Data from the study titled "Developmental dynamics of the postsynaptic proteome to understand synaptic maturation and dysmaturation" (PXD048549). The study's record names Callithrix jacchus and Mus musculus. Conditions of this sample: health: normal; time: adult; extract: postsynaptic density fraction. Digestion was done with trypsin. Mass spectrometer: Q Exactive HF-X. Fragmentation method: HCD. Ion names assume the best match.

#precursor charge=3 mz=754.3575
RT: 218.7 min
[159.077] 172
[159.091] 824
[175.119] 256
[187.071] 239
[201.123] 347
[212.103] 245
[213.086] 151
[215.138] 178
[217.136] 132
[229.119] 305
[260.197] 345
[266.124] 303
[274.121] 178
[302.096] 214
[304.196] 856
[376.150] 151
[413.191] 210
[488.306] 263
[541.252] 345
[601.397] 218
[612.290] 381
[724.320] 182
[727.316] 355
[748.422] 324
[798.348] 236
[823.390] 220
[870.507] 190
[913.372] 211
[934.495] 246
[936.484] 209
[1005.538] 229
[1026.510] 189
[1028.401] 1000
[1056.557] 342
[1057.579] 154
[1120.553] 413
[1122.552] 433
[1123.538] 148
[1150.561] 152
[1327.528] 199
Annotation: 159.077 [internal AD-CO], 159.091 [immonium W], 187.071 [internal AD], 201.123 [internal DI-CO], 229.119 [internal DI], 260.197 [y2], 266.124 [b2], 302.096 [internal DAD], 376.150 [internal M[Oxidation]LD], 413.191 [b3], 488.306 [y4], 541.252 [b4], 601.397 [y5], 612.290 [b5], 727.316 [b6], 748.422 [y6], 798.348 [b7], 870.507 [y7-CH4SO], 913.372 [b8], 934.495 [y7], 1005.538 [y8], 1028.401 [b9], 1120.553 [y9], 1327.528 [b12]
Proposed peptide: HQFQADADDIDAWM[Oxidation]LDILK, probability 0.99
Modifications: oxidation on M14; Elemental formula: C100H149N25O33S; Precursor mass error: +1.6 ppm; Matched intensity: 66%; Bond coverage: 15 of 18; Observed mass: 2260.051 Da; Order taken from the database: H1-Q2, D16-I17, L18-K19